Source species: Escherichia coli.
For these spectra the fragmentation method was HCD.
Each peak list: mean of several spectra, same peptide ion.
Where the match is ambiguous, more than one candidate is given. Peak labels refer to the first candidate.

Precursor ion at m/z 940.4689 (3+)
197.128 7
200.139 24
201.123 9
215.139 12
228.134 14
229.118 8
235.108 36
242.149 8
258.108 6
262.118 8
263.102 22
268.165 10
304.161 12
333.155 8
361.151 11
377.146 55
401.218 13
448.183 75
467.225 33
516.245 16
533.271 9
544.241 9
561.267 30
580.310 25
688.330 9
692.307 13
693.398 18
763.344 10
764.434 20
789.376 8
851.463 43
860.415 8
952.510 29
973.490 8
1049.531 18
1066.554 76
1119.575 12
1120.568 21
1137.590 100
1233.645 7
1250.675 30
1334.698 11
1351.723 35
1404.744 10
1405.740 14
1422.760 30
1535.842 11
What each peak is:
y2+: 304.161
y3+: 467.225
y4+: 580.310
y5+: 693.398
y6+: 764.434
y7+: 851.463
y8+: 952.510
y9+: 1066.554
y10+: 1137.590
y11+: 1250.675
y12+: 1351.723
y13+: 1422.760
y14+: 1535.842
b2+: 263.102
b3+: 377.146
b4+: 448.183
b5+: 561.267
b6+: 692.307
b7+: 763.344
y9-NH3+: 1049.531
y10-H2O+: 1119.575
y10-NH3+: 1120.568
y11-NH3+: 1233.645
y12-NH3+: 1334.698
y13-H2O+: 1404.744
y13-NH3+: 1405.740
b5-NH3+: 544.241
a2+: 235.108
a5+: 533.271
internal-TL-H2O: 197.128
internal-TL: 215.139
internal-AGE: 258.108
internal-FN: 262.118
internal-FNA: 333.155
Match: DFNALMAGETSFLATLANTSALLYER
Confidence: secure
Modified residues: none
Calculated monoisotopic mass: 2818.3847 Da
Explained intensity: 85%
Source protein: Free methionine-R-sulfoxide reductase (msrC, P76270)
Location: 13-38